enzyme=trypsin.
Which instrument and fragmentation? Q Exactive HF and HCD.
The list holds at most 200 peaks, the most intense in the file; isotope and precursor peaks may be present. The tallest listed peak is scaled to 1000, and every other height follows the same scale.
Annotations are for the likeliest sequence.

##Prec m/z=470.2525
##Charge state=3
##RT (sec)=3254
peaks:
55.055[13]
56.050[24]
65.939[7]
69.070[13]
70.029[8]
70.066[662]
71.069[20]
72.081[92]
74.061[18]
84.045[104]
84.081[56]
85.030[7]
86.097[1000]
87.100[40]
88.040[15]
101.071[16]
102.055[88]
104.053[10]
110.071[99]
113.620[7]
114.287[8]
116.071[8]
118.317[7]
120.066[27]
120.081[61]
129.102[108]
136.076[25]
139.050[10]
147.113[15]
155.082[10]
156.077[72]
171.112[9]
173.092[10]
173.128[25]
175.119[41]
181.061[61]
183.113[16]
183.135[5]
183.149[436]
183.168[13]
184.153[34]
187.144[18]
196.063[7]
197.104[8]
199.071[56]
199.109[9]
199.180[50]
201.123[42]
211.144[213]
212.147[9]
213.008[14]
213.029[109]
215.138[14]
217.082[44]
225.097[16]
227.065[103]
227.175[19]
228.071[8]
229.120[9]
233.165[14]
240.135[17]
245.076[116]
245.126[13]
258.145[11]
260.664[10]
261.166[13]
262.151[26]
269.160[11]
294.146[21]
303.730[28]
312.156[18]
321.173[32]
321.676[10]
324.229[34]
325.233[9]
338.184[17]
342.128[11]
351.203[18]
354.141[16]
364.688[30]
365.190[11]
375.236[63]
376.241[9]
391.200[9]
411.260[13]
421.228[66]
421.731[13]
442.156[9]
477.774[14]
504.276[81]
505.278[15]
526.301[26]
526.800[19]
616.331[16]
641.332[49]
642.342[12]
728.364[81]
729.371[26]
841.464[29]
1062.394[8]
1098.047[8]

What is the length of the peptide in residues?
A total of 12 residues.

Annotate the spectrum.
175.119,y1
262.151,y2
375.236,y3
504.276,y4
641.332,y5
321.173,y5++
728.364,y6
364.688,y6++
841.464,y7
421.228,y7++
477.774,y8++
526.301,y9++
351.203,y9+++
245.076,b2
245.126,y2-NH3
227.065,b2-H2O
102.055,a1
217.082,a2
173.128,int LS-CO
183.113,int LS-H2O
183.149,int LP-CO
197.104,int SH-CO
199.180,int IL-CO
201.123,int LS
211.144,int LP
225.097,int SH
227.175,int IL
229.120,int DL
324.229,int LPI
338.184,int LSH
354.141,int SHE
411.260,int PILS
70.066,imm P
84.045,imm E-H2O
86.097,imm L/I
88.040,imm D
110.071,imm H
71.069,imm P isotope
87.100,imm L/I isotope
184.153,int LP-CO isotope
212.147,int LP isotope
228.071,b2-H2O isotope
321.676,y5++ isotope
325.233,int LPI isotope
365.190,y6++ isotope
376.241,y3 isotope
421.731,y7++ isotope
505.278,y4 isotope
526.800,y9++ isotope
729.371,y6 isotope

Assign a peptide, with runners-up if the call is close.
EDLPILSHEISR
Est. probability: 99%